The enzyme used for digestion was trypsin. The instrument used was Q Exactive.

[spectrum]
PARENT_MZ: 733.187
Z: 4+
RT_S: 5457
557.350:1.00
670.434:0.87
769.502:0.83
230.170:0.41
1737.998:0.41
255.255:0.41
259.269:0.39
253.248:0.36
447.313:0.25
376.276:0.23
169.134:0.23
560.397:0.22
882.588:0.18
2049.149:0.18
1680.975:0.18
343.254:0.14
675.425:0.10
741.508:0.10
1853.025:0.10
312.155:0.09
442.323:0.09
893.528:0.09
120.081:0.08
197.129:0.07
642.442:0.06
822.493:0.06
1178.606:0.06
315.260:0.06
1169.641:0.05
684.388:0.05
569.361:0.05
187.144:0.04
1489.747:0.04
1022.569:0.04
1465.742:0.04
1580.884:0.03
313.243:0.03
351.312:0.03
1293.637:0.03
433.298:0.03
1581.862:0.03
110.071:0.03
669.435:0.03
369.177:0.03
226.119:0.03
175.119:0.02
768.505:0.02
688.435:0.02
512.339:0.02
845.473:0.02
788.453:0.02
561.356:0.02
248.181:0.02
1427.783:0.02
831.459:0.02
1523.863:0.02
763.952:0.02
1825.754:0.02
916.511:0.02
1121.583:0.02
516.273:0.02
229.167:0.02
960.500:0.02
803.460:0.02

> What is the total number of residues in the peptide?
21 residues in total.

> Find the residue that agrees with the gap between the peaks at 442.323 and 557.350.
The gap comes to 115.027. The residue that fits is aspartate (D), residue mass 115.027.

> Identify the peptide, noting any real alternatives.
[TMT6plex]-LVDLVIPVNGPGK[TMT6plex]FEAFDLAK[TMT6plex]
Probability correct: 90%

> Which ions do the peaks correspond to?
120.081 (imm(F)) | 169.134 (int(PV-28)) | 197.129 (int(PV)) | 230.170 (tag ion) | 315.260 (a1) | 343.254 (b1) | 376.276 (y1) | 442.323 (b2) | 447.313 (y2) | 512.339 (int(PGK[TMT6plex])) | 557.350 (b3) | 560.397 (y3) | 569.361 (int(GPGK[TMT6plex])) | 642.442 (a4) | 670.434 (b4) | 675.425 (y4) | 741.508 (a5) | 763.952 (y9(2+)) | 769.502 (b5) | 788.453 (int(PGK[TMT6plex]FE)) | 822.493 (y5) | 882.588 (b6) | 893.528 (y6) | 1022.569 (y7) | 1169.641 (y8) | 1680.975 (y11) | 1737.998 (y12)

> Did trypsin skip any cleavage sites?
Yes; the enzyme missed 1, after K13.

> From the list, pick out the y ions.
y1, y2, y3, y4, y5, y6, y7, y8, y9, y11 and y12.